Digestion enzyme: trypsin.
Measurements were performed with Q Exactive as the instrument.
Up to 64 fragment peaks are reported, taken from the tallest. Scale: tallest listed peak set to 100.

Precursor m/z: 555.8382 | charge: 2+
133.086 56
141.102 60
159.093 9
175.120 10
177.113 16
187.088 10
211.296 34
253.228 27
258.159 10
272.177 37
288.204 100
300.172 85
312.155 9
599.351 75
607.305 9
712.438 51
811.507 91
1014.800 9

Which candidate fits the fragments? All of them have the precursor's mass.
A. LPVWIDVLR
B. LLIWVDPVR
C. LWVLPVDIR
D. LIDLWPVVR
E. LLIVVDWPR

Pick C, LWVLPVDIR. b and y ions matched to peaks: 2 for A, 1 for B, 6 for C, 1 for D and 2 for E.

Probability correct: 0.99
Matched peaks:
175.12 → y(1)
288.20 → y(2)
599.35 → y(5)
712.44 → y(6)
811.51 → y(7)
300.17 → b(2)
272.18 → a(2)
312.16 → int PVD
159.09 → immonium W